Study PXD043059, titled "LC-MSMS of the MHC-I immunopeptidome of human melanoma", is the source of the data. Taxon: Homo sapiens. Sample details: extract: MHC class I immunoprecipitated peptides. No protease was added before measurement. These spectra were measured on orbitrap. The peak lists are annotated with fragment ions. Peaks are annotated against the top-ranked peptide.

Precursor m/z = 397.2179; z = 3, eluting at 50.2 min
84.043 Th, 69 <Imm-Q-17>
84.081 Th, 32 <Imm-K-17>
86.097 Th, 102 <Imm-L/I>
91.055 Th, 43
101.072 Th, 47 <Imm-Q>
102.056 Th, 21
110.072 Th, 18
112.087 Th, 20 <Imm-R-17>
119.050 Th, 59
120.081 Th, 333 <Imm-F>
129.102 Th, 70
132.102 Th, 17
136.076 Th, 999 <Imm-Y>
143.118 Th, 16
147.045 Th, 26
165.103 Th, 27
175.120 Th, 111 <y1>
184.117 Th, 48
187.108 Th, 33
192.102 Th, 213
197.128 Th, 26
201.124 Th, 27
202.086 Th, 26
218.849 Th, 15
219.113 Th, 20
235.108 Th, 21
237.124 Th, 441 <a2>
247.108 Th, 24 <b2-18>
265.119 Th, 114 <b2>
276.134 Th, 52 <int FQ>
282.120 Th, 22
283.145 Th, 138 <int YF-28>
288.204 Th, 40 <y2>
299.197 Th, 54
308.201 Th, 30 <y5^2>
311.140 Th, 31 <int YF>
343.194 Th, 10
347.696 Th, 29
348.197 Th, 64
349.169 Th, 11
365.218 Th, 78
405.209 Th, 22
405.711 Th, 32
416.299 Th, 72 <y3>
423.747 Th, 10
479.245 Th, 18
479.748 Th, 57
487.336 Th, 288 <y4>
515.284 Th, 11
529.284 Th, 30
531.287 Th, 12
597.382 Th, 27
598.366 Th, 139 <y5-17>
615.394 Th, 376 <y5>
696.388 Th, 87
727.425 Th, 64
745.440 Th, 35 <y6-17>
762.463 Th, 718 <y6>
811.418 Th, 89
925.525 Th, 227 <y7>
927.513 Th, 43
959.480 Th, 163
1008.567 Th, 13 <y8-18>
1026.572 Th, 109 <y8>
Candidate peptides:
#1 YTYFQAKIR - firm, 99%
Formula: C57H84N14O14
Theoretical neutral mass: 1188.6291 Da
Explained intensity: 73%
Cleavages seen: 8 of 8
Source protein: Sulfhydryl oxidase 1 (QSOX1, O00391)
Taxon: Homo sapiens
Measured neutral mass: 1188.632 Da